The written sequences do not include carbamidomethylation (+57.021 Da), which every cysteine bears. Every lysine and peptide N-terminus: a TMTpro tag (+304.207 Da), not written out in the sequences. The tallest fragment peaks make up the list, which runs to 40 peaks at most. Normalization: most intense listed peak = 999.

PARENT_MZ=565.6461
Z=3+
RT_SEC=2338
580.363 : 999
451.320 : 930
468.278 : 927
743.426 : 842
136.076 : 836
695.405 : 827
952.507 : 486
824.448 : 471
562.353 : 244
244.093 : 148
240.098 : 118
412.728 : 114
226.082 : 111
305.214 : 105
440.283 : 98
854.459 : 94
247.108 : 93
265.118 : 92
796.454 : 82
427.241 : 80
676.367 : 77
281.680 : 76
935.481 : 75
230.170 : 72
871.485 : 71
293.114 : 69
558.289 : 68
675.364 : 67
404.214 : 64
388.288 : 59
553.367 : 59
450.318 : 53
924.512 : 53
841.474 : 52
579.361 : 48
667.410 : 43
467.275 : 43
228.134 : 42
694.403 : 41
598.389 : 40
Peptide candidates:
1) YINEQYEK [almost certain]
PTMs: only the fixed ones
Molecular formula: C65[13C]14H121N13[15N]4O23
Precursor error: -0.4 ppm
Intensity explained: 89%
Cleavages seen: 6 of 7
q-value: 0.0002
Protein match: Neuronal-specific septin-3 (Septin3, Q9Z1S5)
Protein's organism: Mus musculus
Observed mass: 1693.916 Da
Stretches of unproven order: I2-N3
Peak labels: [(136.076, "imm(Y)"), (226.082, "internal NE-H2O"), (228.134, "internal IN"), (244.093, "internal NE"), (265.118, "internal YE-CO"), (281.680, "y2-H2O^2"), (293.114, "internal YE"), (305.214, "intact tag"), (427.241, "y4-H2O^2"), (440.283, "a1"), (451.320, "y1"), (468.278, "b1"), (553.367, "a2"), (562.353, "y2-H2O"), (580.363, "y2"), (667.410, "a3"), (695.405, "b3"), (743.426, "y3"), (796.454, "a4"), (824.448, "b4"), (854.459, "y4-NH3"), (871.485, "y4"), (924.512, "a5"), (935.481, "b5-NH3"), (952.507, "b5")]

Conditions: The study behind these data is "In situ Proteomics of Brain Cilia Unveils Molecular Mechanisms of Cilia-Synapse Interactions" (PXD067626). The sample was sourced from Mus musculus. Conditions of this sample: extract: streptavidin-enriched biotinylated proteins; fraction: fraction 5. The peptides come from proteins digested with trypsin. Which fragmentation method? HCD.